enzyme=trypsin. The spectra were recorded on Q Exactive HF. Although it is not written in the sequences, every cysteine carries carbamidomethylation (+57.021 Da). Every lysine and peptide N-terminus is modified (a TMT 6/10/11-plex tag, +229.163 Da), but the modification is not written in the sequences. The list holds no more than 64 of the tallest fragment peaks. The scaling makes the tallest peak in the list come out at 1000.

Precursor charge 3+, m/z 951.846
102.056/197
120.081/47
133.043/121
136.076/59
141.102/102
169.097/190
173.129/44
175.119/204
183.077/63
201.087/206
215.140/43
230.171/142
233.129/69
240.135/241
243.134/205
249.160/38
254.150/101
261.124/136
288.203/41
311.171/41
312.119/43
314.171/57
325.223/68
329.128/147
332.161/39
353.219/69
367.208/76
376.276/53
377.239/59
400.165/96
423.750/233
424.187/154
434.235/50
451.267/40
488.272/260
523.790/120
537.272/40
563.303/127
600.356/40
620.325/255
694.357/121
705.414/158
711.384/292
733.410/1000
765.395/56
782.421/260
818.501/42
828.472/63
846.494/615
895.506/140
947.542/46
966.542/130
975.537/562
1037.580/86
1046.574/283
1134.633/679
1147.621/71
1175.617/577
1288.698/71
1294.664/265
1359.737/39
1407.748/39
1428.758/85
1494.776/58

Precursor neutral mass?
(m/z − 1.00728) × 3 = 2852.516 Da.

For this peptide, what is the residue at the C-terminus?
Arginine [R].

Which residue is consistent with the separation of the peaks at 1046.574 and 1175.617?
A difference of 129.043 is observed; it matches glutamate (E), residue mass 129.043.

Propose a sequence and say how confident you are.
1) FGEGLLEAELASLCPAAIAPYYLR	99%

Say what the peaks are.
b5 at 733.410 | y10 at 1134.633 | b6 at 846.494 | b9 at 1175.617 | b7 at 975.537 | y5 at 711.384 | b8 at 1046.574 | y11 at 1294.664 | y6 at 782.421 | b4 at 620.325 | internal PAA at 240.135 | internal EA at 201.087 | internal LE at 243.134 | y1 at 175.119 | E immonium at 102.056 | internal PA at 169.097 | a5 at 705.414 | internal PYY at 424.187 | internal CPA at 329.128 | cleaved tag at 230.171 | y7 at 895.506 | internal PY at 261.124 | y8 at 966.542 | b3 at 563.303 | y5-NH3 at 694.357 | C(cam) immonium at 133.043 | internal PA-CO at 141.102 | internal CPAA at 400.165 | y9 at 1037.580 | b12-H2O at 1428.758 | b10 at 1288.698 | a9 at 1147.621 | internal PAAI at 353.219 | internal PY-CO at 233.129 | internal EA-H2O at 183.077 | b1 at 377.239 | Y immonium at 136.076 | y13 at 1494.776 | internal LEA at 314.171 | y6-NH3 at 765.395 | F immonium at 120.081 | a7 at 947.542 | internal LE-CO at 215.140 | a6 at 818.501 | y2 at 288.203 | internal PYYL at 537.272 | y3 at 451.267 | y12 at 1407.748 | b11 at 1359.737 | internal APY at 332.161